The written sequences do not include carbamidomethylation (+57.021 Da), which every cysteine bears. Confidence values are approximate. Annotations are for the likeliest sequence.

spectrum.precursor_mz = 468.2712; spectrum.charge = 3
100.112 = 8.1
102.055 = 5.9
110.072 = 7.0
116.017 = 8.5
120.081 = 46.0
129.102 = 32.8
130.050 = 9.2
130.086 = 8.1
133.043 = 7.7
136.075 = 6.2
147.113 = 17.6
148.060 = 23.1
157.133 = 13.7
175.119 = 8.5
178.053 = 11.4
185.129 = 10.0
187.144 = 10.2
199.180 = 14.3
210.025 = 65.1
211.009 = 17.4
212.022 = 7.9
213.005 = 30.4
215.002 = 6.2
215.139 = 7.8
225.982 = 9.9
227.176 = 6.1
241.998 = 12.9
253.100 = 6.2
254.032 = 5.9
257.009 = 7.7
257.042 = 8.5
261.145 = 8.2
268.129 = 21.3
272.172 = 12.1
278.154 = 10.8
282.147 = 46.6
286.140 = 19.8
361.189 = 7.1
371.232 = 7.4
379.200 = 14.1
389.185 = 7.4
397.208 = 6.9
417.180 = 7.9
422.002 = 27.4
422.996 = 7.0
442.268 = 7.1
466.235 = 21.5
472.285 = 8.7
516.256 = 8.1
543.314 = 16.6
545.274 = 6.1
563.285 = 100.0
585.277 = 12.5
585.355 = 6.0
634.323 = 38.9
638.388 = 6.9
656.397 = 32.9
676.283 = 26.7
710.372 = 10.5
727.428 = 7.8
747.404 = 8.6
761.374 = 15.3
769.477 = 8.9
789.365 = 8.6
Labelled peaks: 102.06 = Imm-E; 175.12 = y1; 187.14 = a2; 215.14 = b2; 282.15 = y5²⁺; 371.23 = internal-EKL; 442.27 = internal-EKLA; 472.29 = b4; 545.27 = y5-H2O; 563.29 = y5; 585.36 = b5; 638.39 = b6-H2O; 656.40 = b6; 727.43 = b7; 747.40 = y7
Best match: LTEKLAAISEATR
Chance of being right: 90%
Modifications: none | Chemical formula: C60H107N17O21 | Calculated monoisotopic mass: 1401.7827 Da | Error: +6.4 ppm | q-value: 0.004

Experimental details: In terms of species, the sample is from Mus musculus. The study seeks factors that silence germline genes in mouse embryonic stem cells, using a genome-wide CRISPR knockout screen with a Dazl-GFP reporter. For proteomics, endogenous USP7 was immunoprecipitated from wild-type and Usp7-knockout embryonic stem cells in three independent experiments. The knockout cells serve as the negative control for identifying USP7 interactors. Recorded for this sample: material: embryonic stem cells; genotype: Usp7 knockout; treatment: anti-USP7 immunoprecipitation; extract: USP7 immunoprecipitate. Digestion: trypsin. Mass spectrometer: Q Exactive Plus.